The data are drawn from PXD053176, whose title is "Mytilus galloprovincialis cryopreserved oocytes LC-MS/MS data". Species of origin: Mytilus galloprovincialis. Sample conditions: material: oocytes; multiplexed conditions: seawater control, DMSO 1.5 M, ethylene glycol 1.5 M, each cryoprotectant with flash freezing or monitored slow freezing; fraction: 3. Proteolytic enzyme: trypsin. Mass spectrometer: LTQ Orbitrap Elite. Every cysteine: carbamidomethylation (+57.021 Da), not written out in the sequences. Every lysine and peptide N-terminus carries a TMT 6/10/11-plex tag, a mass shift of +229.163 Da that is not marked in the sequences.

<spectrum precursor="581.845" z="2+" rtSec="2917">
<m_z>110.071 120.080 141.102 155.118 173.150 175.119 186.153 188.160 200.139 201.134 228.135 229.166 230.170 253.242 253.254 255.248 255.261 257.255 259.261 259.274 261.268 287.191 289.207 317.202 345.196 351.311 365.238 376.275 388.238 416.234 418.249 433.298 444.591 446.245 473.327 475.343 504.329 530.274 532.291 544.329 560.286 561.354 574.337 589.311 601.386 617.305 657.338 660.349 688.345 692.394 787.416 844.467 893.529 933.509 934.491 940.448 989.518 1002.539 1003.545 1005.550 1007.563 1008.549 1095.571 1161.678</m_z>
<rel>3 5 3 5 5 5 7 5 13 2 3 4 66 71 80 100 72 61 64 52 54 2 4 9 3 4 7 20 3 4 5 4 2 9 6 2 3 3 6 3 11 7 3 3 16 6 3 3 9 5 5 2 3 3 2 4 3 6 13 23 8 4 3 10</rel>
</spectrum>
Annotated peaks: whole tag at 230.170; b1 at 287.191; y1 at 376.275; a2 at 388.238; b2 at 416.234; y2 at 475.343; b3 at 530.274; a4 at 589.311; b4 at 617.305; a5 at 660.349; b5 at 688.345; b6 at 787.416
Possible sequences:
  GENSAVK - 70%
  other - 30%